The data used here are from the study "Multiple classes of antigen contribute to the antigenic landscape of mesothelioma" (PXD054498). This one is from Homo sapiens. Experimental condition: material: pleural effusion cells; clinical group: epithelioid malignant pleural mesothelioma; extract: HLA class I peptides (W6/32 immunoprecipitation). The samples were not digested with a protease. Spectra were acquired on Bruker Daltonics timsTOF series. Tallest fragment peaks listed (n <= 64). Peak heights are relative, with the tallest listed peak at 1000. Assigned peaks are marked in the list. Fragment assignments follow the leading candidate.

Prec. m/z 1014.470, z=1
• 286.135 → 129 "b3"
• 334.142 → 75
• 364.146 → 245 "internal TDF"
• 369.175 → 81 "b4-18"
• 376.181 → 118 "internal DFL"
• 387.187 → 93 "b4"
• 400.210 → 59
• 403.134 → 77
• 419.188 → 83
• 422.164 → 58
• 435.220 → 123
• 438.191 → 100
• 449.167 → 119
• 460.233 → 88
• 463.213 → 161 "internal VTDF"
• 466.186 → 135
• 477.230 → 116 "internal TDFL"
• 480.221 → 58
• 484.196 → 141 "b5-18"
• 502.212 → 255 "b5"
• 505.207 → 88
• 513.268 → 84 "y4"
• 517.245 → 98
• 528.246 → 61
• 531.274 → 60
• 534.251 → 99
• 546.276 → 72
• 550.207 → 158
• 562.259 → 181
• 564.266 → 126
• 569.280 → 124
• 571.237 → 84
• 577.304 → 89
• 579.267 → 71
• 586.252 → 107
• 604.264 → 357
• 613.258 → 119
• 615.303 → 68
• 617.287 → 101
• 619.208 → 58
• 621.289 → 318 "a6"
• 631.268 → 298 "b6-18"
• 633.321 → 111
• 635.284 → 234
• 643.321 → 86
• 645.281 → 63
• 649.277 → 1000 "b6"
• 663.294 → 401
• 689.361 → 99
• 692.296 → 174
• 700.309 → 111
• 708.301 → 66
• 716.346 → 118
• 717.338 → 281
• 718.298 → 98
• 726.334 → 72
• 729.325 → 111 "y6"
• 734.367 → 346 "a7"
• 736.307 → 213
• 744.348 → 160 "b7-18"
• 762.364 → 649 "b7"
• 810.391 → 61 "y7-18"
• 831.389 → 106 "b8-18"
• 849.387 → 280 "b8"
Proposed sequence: GEVTDFLSF
ID confidence: almost certain
Monoisotopic mass: 1013.4706 Da | Backbone bonds with an ion: 6 of 8 | Protein match: Glycylpeptide N-tetradecanoyltransferase 1 (NMT1, P30419) | Protein positions: 392-400 | Order not shown by the fragments: G1-V3